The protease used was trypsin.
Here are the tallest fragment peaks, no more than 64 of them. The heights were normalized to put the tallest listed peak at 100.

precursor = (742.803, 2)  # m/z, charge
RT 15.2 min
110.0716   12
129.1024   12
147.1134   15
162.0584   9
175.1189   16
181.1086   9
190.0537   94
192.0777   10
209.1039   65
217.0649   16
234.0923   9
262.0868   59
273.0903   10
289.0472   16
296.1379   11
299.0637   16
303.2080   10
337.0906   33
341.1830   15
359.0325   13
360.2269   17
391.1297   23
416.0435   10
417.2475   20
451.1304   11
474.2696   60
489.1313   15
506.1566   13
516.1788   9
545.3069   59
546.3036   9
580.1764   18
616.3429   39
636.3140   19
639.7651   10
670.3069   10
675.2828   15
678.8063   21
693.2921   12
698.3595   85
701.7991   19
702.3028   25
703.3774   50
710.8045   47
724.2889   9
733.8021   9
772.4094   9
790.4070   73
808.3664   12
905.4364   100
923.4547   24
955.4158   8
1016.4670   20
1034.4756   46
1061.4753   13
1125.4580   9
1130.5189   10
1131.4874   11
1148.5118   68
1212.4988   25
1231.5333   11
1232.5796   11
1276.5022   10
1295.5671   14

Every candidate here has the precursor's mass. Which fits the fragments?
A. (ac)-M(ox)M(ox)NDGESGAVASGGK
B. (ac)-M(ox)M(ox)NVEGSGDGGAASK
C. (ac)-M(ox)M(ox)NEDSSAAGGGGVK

The answer is (ac)-M(ox)M(ox)NEDSSAAGGGGVK, option C. Match counts for b and y ions: 7 for A, 7 for B and 17 for C.

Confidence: almost certain
Fragment matches:
905.4364: y11
190.0537: b1
790.4070: y10
1148.5118: y13
474.2696: y6
545.3069: y7
262.0868: M(ox)N internal
703.3774: y9
710.8045: parent-CH4SO^2
1034.4756: y12
616.3429: y8
337.0906: b2
391.1297: M(ox)NE internal
417.2475: y5
1016.4670: y12-H2O
580.1764: b4
360.2269: y4
147.1134: y1
1295.5671: y14
506.1566: M(ox)NED internal
129.1024: y1-H2O
451.1304: b3
1131.4874: y13-NH3
639.7651: y14-NH3^2
303.2080: y3
273.0903: b2-CH4SO
1130.5189: y13-H2O
733.8021: parent-H2O^2
234.0923: M(ox)N-CO internal
162.0584: a1
516.1788: b4-CH4SO